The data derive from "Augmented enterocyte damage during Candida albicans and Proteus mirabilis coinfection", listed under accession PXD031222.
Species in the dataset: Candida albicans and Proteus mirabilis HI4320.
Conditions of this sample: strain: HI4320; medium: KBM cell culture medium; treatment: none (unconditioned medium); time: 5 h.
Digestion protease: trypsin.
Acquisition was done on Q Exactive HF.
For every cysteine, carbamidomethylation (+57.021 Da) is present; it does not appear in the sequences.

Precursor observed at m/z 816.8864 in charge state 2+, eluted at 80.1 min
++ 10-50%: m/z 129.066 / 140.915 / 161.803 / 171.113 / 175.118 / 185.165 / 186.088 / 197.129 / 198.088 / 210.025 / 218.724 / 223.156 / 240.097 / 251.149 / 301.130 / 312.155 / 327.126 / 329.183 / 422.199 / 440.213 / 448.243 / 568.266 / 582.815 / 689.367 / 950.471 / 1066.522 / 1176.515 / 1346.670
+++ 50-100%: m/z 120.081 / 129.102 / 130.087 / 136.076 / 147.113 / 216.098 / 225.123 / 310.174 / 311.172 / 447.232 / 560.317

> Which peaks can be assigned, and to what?
y1 (147.113), y2 (310.174), y3 (447.232), y4 (560.317), y5 (689.367), y7 (950.471), b2 (225.123), b3 (312.155), b4 (440.213), b5 (568.266), y1-H2O (129.102), y1-NH3 (130.087), b4-H2O (422.199), a2 (197.129), int SQ-H2O (198.088), int SQ (216.098), int LH-CO (223.156), int LH (251.149), int HY (301.130), int LSQ-H2O (311.172), int LSQ (329.183), imm(F) (120.081), imm(Y) (136.076)

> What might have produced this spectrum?
[Gln->pyro-Glu]-QLSQQDNFELHYK
Estimated probability: 99%
Runners-up: none

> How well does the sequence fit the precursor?
Theoretical m/z 816.8863; mass error +0.2 ppm.

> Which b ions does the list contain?
b2, b3, b4 and b5.

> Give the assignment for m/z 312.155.
The peak at m/z 312.155 comes from b3, that is, the first 3 residues (QLS), charge 1+.